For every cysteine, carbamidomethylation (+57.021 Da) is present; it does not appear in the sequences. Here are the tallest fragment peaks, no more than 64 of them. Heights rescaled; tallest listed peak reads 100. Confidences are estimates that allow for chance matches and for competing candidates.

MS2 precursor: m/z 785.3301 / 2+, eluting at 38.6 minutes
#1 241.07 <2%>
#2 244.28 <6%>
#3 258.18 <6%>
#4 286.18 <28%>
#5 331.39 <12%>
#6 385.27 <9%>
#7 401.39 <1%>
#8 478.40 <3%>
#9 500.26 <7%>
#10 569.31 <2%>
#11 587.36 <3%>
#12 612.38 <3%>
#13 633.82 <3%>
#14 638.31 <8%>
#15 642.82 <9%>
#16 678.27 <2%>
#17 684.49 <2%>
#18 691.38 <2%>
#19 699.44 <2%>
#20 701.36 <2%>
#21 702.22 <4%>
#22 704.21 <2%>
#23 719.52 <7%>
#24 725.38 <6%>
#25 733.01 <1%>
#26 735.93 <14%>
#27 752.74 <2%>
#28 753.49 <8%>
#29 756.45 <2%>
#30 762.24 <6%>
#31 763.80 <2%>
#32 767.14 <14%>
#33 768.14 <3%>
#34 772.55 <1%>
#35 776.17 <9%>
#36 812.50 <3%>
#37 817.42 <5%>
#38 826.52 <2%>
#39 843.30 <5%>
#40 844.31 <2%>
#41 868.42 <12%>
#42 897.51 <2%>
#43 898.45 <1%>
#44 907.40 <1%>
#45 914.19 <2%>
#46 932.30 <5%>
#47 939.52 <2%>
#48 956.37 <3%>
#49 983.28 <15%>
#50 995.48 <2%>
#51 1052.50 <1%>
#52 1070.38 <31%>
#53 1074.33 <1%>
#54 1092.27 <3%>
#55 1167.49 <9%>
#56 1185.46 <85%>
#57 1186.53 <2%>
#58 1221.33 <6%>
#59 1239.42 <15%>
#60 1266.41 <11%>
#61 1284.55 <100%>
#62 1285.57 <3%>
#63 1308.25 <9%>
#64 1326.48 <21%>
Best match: VWVDSDDDCFSPK
Assignment confidence: confident, 99%
Mods: only the fixed ones; Formula: C68H96N16O25S; Mass error: +0.2 ppm; Bonds covered: 11 of 12; Observed mass: 1568.646 Da
Explained peaks:
#1 241.07 <2%> [?]
#2 244.28 <6%> [y2]
#3 258.18 <6%> [a2]
#4 286.18 <28%> [b2]
#5 331.39 <12%> [y3]
#6 385.27 <9%> [b3]
#7 401.39 <1%> [?]
#8 478.40 <3%> [y4]
#9 500.26 <7%> [b4]
#10 569.31 <2%> [b5-18]
#11 587.36 <3%> [b5]
#12 612.38 <3%> [?]
#13 633.82 <3%> [y11-18^2]
#14 638.31 <8%> [y5]
#15 642.82 <9%> [y11^2]
#16 678.27 <2%> [?]
#17 684.49 <2%> [?]
#18 691.38 <2%> [?]
#19 699.44 <2%> [?]
#20 701.36 <2%> [?]
#21 702.22 <4%> [b6]
#22 704.21 <2%> [?]
#23 719.52 <7%> [?]
#24 725.38 <6%> [?]
#25 733.01 <1%> [?]
#26 735.93 <14%> [y12^2]
#27 752.74 <2%> [?]
#28 753.49 <8%> [y6]
#29 756.45 <2%> [?]
#30 762.24 <6%> [?]
#31 763.80 <2%> [?]
#32 767.14 <14%> [?]
#33 768.14 <3%> [?]
#34 772.55 <1%> [?]
#35 776.17 <9%> [precursor-18^2]
#36 812.50 <3%> [?]
#37 817.42 <5%> [b7]
#38 826.52 <2%> [?]
#39 843.30 <5%> [?]
#40 844.31 <2%> [?]
#41 868.42 <12%> [y7]
#42 897.51 <2%> [?]
#43 898.45 <1%> [?]
#44 907.40 <1%> [?]
#45 914.19 <2%> [?]
#46 932.30 <5%> [b8]
#47 939.52 <2%> [?]
#48 956.37 <3%> [?]
#49 983.28 <15%> [y8]
#50 995.48 <2%> [?]
#51 1052.50 <1%> [?]
#52 1070.38 <31%> [y9]
#53 1074.33 <1%> [?]
#54 1092.27 <3%> [?]
#55 1167.49 <9%> [y10-18]
#56 1185.46 <85%> [y10]
#57 1186.53 <2%> [y10 13C]
#58 1221.33 <6%> [b10-18]
#59 1239.42 <15%> [b10]
#60 1266.41 <11%> [?]
#61 1284.55 <100%> [y11]
#62 1285.57 <3%> [y11 13C]
#63 1308.25 <9%> [?]
#64 1326.48 <21%> [b11]

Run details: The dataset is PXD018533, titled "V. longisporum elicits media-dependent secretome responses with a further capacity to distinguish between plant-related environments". This sample is of Verticillium longisporum origin. The study compares the secreted proteins (exoproteome) of the vascular plant pathogen Verticillium longisporum grown in different media, including non-plant media, pectin-rich simulated xylem medium and xylem sap extracted from Brassica napus. Pre-grown mycelium was shifted into each medium for four days, and supernatant proteins were analysed by gel-based label-free LC-MS/MS. Enzymatic digestion was performed using trypsin. Fragmentation: CID; instrument: LTQ Orbitrap Velos. Low-resolution MS/MS; allow 0.5 m/z on fragment masses.